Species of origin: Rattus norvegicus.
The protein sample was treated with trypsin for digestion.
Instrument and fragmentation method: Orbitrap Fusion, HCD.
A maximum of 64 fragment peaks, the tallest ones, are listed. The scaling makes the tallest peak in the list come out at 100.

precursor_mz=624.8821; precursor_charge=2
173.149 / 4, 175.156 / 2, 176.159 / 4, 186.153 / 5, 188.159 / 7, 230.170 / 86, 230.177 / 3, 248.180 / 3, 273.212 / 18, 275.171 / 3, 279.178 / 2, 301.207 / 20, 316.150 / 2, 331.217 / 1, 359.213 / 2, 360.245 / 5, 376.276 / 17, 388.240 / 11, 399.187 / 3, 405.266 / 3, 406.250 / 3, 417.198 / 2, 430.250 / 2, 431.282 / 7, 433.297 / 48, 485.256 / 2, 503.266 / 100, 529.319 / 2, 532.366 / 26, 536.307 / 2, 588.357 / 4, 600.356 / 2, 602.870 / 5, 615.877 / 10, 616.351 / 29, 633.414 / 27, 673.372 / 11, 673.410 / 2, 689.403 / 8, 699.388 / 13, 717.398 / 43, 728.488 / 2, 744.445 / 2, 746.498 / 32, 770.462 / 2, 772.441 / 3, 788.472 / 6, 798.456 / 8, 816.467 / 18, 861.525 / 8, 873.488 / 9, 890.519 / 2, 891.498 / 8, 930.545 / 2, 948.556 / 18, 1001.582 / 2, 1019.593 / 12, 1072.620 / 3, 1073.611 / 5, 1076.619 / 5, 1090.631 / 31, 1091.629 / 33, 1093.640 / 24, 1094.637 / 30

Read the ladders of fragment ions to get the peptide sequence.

The neutral mass calculated from the precursor m/z 624.8821 and charge 2+ is 1247.750 Da.

The y series is read from the C-terminus and starts from water plus a proton (19.018):
y1 376.276: +357.258 = K(+229.16)
y2 433.297: +57.021 = G
y3 532.366: +99.069 = V
y4 633.414: +101.048 = T
y5 746.498: +113.084 = L/I
y6 861.525: +115.027 = D
y7 948.556: +87.031 = S
Last y ion to MH+: 300.20 = A with the terminal +229.16

From a start of one proton (1.007), the b ions read from the N-terminal end:
b1 301.207: +300.200 = A with the terminal +229.16
b2 388.240: +87.033 = S
b3 503.266: +115.026 = D
b4 616.351: +113.085 = L/I
b5 717.398: +101.047 = T
b6 816.467: +99.069 = V
b7 873.488: +57.021 = G
Taking water and the last b ion from MH+ leaves 357.26 = K(+229.16)

matched_peptide = (tmt)-ASDLTVGK(tmt); calculated_mass = 1247.749 Da. The ladders do not distinguish L from I.

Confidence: near certain
Explained peaks: 503.266 b3 | 230.170 whole tag | 433.297 y2 | 717.398 b5 | 746.498 y5 | 616.351 b4 | 633.414 y4 | 532.366 y3 | 301.207 b1 | 816.467 b6 | 948.556 y7 | 273.212 a1 | 376.276 y1 | 699.388 b5-H2O | 388.240 b2 | 615.877 precursor-H2O++ | 873.488 b7 | 689.403 a5 | 861.525 y6 | 798.456 b6-H2O | 788.472 a6 | 360.245 a2 | 588.357 a4 | 417.198 int(SDLT) | 485.256 b3-H2O | 728.488 y5-H2O | 930.545 y7-H2O | 316.150 int(SDL)